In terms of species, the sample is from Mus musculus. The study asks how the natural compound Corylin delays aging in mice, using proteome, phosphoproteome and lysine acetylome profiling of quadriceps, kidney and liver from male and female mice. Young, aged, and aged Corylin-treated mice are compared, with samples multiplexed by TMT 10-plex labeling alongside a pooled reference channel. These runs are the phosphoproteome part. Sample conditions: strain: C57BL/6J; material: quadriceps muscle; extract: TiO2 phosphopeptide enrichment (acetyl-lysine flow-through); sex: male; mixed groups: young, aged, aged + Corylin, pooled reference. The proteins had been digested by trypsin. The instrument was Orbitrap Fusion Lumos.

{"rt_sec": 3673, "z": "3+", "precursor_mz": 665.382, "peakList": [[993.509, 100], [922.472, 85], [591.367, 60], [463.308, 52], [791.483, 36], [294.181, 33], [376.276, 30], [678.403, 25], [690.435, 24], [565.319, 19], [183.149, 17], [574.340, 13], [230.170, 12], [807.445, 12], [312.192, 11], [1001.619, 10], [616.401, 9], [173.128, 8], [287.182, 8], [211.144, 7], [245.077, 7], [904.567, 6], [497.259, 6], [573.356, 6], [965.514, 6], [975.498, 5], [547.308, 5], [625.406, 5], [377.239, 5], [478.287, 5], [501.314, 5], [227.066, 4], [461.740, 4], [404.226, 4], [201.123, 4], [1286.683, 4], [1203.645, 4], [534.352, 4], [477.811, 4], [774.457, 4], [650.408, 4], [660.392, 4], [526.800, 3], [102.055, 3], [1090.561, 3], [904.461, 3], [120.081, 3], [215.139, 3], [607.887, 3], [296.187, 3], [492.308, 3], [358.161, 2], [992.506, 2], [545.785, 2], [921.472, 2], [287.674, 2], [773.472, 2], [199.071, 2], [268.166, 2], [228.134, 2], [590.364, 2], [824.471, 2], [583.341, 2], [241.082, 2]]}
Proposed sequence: [+229.1629]-FTSIEDAPITVQSK[+229.1629] (0.99)
Mods: a TMT 6/10/11-plex tag on the N-terminus and a TMT 6/10/11-plex tag on K14
Theoretical neutral mass: 1993.1138 Da
Explained intensity: 92%
Backbone bonds with an ion: 13 of 13
Species: Mus musculus
Precursor neutral mass: 1993.124 Da
Order taken from the database: none
Identified fragments: 376.276 -> y1 +K[+229.1629] | 463.308 -> y2 +S | 591.367 -> y3 +Q | 296.187 -> y3^2 | 690.435 -> y4 +V | 791.483 -> y5 +T | 904.567 -> y6 +I | 1001.619 -> y7 +P | 501.314 -> y7^2 | 377.239 -> b1 +[+229.1629]-F | 478.287 -> b2 +T | 565.319 -> b3 +S | 678.403 -> b4 +I | 807.445 -> b5 +E | 922.472 -> b6 +D | 993.509 -> b7 +A | 1090.561 -> b8 +P | 1203.645 -> b9 +I | 573.356 -> y3-H2O | 574.340 -> y3-NH3 | 287.182 -> y3-H2O^2 | 287.674 -> y3-NH3^2 | 773.472 -> y5-H2O | 774.457 -> y5-NH3 | 492.308 -> y7-H2O^2 | 547.308 -> b3-H2O | 660.392 -> b4-H2O | 904.461 -> b6-H2O | 975.498 -> b7-H2O | 1286.683 -> b10-H2O | 650.408 -> a4 | 965.514 -> a7 | 173.128 -> internal SI-CO | 183.149 -> internal PI-CO | 201.123 -> internal SI | 211.144 -> internal PI | 215.139 -> internal IT | 227.066 -> internal ED-H2O | 228.134 -> internal VQ | 245.077 -> internal ED | 294.181 -> internal PIT-H2O | 312.192 -> internal PIT | 358.161 -> internal IED | 102.055 -> imm E | 120.081 -> imm F | 230.170 -> tag ion